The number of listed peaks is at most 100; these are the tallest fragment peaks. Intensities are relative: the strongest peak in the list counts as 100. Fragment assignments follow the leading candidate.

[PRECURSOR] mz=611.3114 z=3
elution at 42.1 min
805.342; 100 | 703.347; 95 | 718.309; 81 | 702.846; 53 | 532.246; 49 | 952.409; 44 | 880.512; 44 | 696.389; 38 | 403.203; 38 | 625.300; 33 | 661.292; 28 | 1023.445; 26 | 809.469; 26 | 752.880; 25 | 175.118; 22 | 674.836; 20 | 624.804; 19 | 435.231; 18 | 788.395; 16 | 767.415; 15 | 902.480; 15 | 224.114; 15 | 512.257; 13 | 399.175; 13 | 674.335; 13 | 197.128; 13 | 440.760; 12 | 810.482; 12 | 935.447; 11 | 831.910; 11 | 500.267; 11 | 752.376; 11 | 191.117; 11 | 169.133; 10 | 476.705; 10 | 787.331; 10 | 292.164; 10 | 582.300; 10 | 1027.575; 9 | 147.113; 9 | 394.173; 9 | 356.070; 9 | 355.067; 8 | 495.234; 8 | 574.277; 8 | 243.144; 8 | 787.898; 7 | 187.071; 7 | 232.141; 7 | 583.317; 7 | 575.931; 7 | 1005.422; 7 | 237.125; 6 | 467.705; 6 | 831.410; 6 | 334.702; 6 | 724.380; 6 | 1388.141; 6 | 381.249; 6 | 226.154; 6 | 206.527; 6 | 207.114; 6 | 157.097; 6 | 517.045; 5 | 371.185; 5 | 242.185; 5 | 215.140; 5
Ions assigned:
m/z 175.12: y(1) +R
m/z 232.14: y(2) +G
m/z 403.20: y(4) +GN
m/z 532.25: y(5) +E
m/z 661.29: y(6) +E
m/z 718.31: y(7) +G
m/z 805.34: y(8) +S
m/z 952.41: y(9) +F
m/z 476.71: y(9) 2+
m/z 1023.45: y(10) +A
m/z 242.19: b(2) +LK
m/z 500.27: b(4) +EE
m/z 696.39: b(6) +PV
m/z 809.47: b(7) +I
m/z 880.51: b(8) +A
m/z 440.76: b(8) 2+
m/z 1027.58: b(9) +F
m/z 787.33: y(8)-H2O
m/z 394.17: y(8)-H2O 2+
m/z 467.71: y(9)-H2O 2+
m/z 169.13: int. PV-CO
m/z 187.07: int. GE
m/z 197.13: int. PV
m/z 381.25: int. PVIA
Rank 1: LKEEPVIAFSGEEGNGR - 0.99
Modifications: none
Formula: C79H126N22O28
Mass error: +0.6 ppm
Explained intensity: 51%
Protein: Matrin-type domain-containing protein (AN1_LOCUS21431, A0A5S9Y2E7)
Precursor neutral mass: 1830.912 Da

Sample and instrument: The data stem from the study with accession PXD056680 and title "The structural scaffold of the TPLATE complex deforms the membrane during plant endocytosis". Sample origin: Arabidopsis thaliana. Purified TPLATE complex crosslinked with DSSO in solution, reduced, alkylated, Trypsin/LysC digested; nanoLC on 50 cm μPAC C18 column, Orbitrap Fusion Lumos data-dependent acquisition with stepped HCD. Cleaved with trypsin.